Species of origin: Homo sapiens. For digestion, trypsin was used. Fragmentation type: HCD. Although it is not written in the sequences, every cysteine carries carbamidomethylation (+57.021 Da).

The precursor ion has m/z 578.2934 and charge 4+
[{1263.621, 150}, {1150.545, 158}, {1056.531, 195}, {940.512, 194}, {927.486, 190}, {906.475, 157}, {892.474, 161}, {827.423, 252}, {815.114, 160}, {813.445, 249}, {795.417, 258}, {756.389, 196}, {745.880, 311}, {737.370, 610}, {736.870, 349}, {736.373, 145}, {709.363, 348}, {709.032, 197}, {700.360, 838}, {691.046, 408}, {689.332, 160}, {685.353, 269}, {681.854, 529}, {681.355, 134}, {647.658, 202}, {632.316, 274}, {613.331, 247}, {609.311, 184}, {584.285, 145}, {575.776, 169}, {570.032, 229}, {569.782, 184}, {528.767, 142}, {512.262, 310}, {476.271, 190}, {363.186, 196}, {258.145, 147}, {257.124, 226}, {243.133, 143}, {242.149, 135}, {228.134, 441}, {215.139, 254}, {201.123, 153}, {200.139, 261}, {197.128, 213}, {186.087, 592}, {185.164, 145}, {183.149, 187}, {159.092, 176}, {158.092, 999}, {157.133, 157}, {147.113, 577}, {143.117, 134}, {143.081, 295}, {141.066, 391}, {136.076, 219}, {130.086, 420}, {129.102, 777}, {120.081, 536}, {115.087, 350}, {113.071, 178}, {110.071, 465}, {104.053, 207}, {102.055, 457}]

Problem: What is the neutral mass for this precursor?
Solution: The value is 2309.144 Da, the product of (m/z − 1.00728) and 4.

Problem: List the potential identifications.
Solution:
  NAALERVEELEENISHLSEK 0.99

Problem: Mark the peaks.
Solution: 102.055 Imm-E; 110.071 Imm-H; 129.102 y1-H2O; 130.086 y1-NH3; 147.113 y1; 158.092 a2; 186.087 b2; 257.124 b3; 258.145 y2-H2O; 363.186 y3; 476.271 y4; 528.767 y9++; 584.285 y10-H2O++; 613.331 y5; 647.658 y16+++; 685.353 y17+++; 700.360 y6; 709.032 y18+++; 709.363 y18+++ iso1; 813.445 y7; 927.486 y8; 1056.531 y9

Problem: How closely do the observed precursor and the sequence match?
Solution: Computed m/z 578.2948, giving -2.3 ppm error.

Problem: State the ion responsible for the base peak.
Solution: The peak at m/z 158.092 is the ion a2, which here means the first 2 residues (NA), charge 1+, minus CO.

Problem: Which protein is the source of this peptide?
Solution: Formin-like protein 2 (FMNL2, Q96PY5), residues 389 to 408.